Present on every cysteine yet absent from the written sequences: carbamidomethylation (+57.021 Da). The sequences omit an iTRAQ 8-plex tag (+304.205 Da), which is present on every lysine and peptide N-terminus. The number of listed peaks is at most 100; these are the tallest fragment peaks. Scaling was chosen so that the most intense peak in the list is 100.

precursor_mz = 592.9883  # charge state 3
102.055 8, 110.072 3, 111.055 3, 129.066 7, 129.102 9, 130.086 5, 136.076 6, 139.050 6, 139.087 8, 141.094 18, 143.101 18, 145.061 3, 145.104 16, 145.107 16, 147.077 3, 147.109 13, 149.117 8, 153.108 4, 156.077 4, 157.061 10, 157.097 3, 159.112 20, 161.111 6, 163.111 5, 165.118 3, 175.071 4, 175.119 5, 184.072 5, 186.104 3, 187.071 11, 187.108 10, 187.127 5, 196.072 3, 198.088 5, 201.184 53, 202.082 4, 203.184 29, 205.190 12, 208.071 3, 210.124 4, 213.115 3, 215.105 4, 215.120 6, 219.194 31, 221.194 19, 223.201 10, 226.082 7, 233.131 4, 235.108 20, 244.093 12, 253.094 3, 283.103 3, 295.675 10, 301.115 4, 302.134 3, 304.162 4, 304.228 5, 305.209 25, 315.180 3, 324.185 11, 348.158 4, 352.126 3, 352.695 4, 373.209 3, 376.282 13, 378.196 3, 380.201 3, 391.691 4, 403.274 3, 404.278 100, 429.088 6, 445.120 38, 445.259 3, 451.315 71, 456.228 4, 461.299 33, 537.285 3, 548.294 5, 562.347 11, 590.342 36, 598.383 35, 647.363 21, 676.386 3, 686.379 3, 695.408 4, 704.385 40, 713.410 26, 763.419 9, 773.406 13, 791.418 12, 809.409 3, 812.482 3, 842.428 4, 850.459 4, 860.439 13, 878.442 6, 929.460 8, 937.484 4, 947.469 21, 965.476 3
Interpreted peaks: y1 (451.315), y2 (598.383), y3 (713.410), y4 (812.482), y7^2+ (537.285), b1 (404.278), b2 (461.299), b3 (590.342), b4 (647.363), b5 (704.385), b6 (791.418), b7 (878.442), b8 (965.476), y3-H2O (695.408), b5-H2O (686.379), b6-H2O (773.406), b7-H2O (860.439), b8-H2O (947.469), a1 (376.282), a3 (562.347), a5 (676.386), a6 (763.419), a7 (850.459), a8 (937.484), internal GS (145.061), internal SS-CO (147.077), internal SS-H2O (157.061), internal SV-CO (159.112), internal SS (175.071), internal GGS-H2O (184.072), internal GE (187.071), internal SV (187.108), internal GGS (202.082), internal VD (215.105), internal GEG-H2O (226.082), internal GEG (244.093), internal GEGG (301.115), internal SVD (302.134), immonium E (102.055), tag ion (305.209)
Potential peptides:
1. VGEGGSSSVDFK, 0.99
Molecular formula: C63[13C]14H125N19[15N]2O26
Calculated monoisotopic mass: 1775.9515 Da
Error: -4.7 ppm
Intensity explained: 55%
Observed mass: 1775.943 Da

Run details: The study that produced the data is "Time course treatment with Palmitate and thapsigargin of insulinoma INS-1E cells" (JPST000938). Organism of origin: Rattus rattus. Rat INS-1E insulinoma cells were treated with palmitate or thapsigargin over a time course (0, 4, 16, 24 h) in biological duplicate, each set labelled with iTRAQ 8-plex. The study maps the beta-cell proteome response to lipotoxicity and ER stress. The sample: material: INS-1E insulinoma cells; strain: INS-1E. Peptides were produced with trypsin as the protease. Spectra were acquired by HCD fragmentation; the instrument was LTQ Orbitrap Velos.